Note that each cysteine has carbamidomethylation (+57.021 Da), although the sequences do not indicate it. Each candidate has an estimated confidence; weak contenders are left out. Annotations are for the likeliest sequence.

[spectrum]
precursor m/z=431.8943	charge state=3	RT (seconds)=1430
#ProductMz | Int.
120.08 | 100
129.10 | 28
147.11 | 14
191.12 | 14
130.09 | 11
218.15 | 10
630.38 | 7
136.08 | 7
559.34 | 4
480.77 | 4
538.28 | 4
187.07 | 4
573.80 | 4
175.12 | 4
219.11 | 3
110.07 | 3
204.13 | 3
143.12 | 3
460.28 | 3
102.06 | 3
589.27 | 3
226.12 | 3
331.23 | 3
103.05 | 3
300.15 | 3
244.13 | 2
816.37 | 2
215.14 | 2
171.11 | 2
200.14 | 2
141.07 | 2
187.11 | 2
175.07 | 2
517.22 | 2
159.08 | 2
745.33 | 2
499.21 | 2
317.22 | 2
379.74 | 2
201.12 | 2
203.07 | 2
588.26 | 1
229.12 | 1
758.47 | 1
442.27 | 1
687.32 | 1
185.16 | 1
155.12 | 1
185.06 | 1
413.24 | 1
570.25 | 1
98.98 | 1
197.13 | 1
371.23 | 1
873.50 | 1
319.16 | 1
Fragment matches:
147.11	y(1)
218.15	y(2)
331.23	y(3)
460.28	y(4)
559.34	y(5)
630.38	y(6)
758.47	y(7)
379.74	y(7)²⁺
873.50	y(8)
480.77	y(9)²⁺
538.28	y(10)²⁺
573.80	y(11)²⁺
219.11	b(2)
129.10	y(1)-H2O
130.09	y(1)-NH3
200.14	y(2)-H2O
201.12	y(2)-NH3
442.27	y(4)-H2O
371.23	y(7)-NH3²⁺
191.12	a(2)
143.12	AV-CO internal
159.08	AD-CO internal
171.11	AV internal
175.07	DS-CO internal
185.06	DS-H2O internal
187.07	AD internal
203.07	DS internal
229.12	VE internal
244.13	DK internal
300.15	AVE internal
413.24	AVEI internal
102.06	E immonium
120.08	F immonium
Sequences that fit: {"FADSDKAVEIAK": "99%"}
Monoisotopic mass: 1292.6612 Da
Explained intensity: 83%
Cleavages seen: 11 of 11
Protein match: Uncharacterized protein (PHATRDRAFT_54686, B7G2A6)
Residues: 565-576
Precursor neutral mass: 1292.661 Da
Residues whose order the peaks leave open: none

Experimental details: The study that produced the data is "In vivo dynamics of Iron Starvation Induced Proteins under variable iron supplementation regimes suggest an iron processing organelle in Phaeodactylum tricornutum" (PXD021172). Origin (species): Phaeodactylum tricornutum. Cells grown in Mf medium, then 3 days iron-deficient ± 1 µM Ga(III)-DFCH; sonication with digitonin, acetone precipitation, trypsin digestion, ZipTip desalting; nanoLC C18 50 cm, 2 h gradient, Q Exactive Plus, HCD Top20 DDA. Conditions of this sample: material: cells. The digest was prepared with trypsin. Spectra were acquired on Q Exactive Plus.